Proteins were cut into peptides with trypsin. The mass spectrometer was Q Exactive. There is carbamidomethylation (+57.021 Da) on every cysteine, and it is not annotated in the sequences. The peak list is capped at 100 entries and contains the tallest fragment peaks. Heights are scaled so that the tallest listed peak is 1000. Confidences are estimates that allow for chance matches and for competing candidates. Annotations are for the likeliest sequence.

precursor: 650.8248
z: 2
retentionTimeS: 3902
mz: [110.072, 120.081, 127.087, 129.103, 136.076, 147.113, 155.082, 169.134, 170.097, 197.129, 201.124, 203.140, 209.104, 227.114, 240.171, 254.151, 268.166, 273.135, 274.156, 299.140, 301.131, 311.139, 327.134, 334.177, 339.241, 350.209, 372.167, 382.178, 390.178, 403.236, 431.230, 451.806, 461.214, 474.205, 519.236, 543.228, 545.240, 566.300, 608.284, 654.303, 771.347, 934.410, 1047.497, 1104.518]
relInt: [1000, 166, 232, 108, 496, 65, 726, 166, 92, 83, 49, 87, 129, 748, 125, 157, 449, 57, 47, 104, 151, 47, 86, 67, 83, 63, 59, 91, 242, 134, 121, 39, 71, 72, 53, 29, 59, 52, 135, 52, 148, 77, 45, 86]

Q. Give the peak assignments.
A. 110.072 -> imm H, 120.081 -> imm F, 127.087 -> int. PG-CO, 136.076 -> imm Y, 155.082 -> int. PG, 169.134 -> a_2, 197.129 -> b_2, 209.104 -> y_2-H2O, 227.114 -> y_2, 254.151 -> b_3, 268.166 -> int. PGL, 273.135 -> int. YH-CO, 299.140 -> int. YY-CO, 301.131 -> int. YH, 311.139 -> int. YF, 327.134 -> int. YY, 334.177 -> int. GLY, 372.167 -> y_3-H2O, 382.178 -> int. YFA, 390.178 -> y_3, 431.230 -> int. PGLY, 461.214 -> y_4, 474.205 -> int. YYF, 519.236 -> int. FAYH, 545.240 -> int. YYFA, 608.284 -> y_5, 771.347 -> y_6, 934.410 -> y_7, 1047.497 -> y_8, 1104.518 -> y_9

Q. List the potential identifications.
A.
- VPGLYYFAYHA	0.99

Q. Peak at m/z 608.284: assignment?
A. For m/z 608.284, the assignment is y_5: the last 5 residues (FAYHA), charge 1+.

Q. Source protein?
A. Adiponectin A (C1QB, F7BUV8), residues 163 to 173.

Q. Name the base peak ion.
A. That's imm H at m/z 110.072, in other words the immonium ion of histidine.